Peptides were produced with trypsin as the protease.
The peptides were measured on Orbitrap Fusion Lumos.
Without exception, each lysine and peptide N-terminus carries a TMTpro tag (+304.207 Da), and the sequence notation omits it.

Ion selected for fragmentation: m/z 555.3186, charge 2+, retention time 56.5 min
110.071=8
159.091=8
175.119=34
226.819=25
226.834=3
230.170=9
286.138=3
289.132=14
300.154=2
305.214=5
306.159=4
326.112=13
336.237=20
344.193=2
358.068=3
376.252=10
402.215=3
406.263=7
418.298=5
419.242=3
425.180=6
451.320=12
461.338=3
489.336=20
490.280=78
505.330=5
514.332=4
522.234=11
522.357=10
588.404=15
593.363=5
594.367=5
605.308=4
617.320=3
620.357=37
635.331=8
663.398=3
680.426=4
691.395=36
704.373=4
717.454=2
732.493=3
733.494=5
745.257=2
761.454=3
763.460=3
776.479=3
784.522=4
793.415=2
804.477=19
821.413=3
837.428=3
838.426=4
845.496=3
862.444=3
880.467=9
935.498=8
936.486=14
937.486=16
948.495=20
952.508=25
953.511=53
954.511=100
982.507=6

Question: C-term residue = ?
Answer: Residue: arginine (R).

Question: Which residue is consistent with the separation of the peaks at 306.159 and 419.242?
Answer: Gap 113.083: leucine or isoleucine (L/I), residue mass 113.084.

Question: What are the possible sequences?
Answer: TVDALMR (confidence 99%)

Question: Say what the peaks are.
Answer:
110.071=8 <none>
159.091=8 <none>
175.119=34 <y(1)>
226.819=25 <none>
226.834=3 <none>
230.170=9 <none>
286.138=3 <int(VDA)>
289.132=14 <y(2)-17>
300.154=2 <int(DAL)>
305.214=5 <tag ion>
306.159=4 <y(2)>
326.112=13 <none>
336.237=20 <none>
344.193=2 <none>
358.068=3 <none>
376.252=10 <none>
402.215=3 <y(3)-17>
406.263=7 <b(1)>
418.298=5 <none>
419.242=3 <y(3)>
425.180=6 <none>
451.320=12 <none>
461.338=3 <none>
489.336=20 <none>
490.280=78 <y(4)>
505.330=5 <b(2)>
514.332=4 <none>
522.234=11 <none>
522.357=10 <none>
588.404=15 <none>
593.363=5 <none>
594.367=5 <none>
605.308=4 <y(5)>
617.320=3 <none>
620.357=37 <b(3)>
635.331=8 <none>
663.398=3 <a(4)>
680.426=4 <none>
691.395=36 <b(4)>
704.373=4 <y(6)>
717.454=2 <none>
732.493=3 <none>
733.494=5 <none>
745.257=2 <none>
761.454=3 <none>
763.460=3 <none>
776.479=3 <a(5)>
784.522=4 <none>
793.415=2 <none>
804.477=19 <b(5)>
821.413=3 <none>
837.428=3 <none>
838.426=4 <none>
845.496=3 <none>
862.444=3 <none>
880.467=9 <none>
935.498=8 <none>
936.486=14 <none>
937.486=16 <none>
948.495=20 <none>
952.508=25 <none>
953.511=53 <none>
954.511=100 <none>
982.507=6 <none>

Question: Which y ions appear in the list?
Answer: y1, y2, y3, y4, y5 and y6.

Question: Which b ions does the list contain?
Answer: b1, b2, b3, b4 and b5.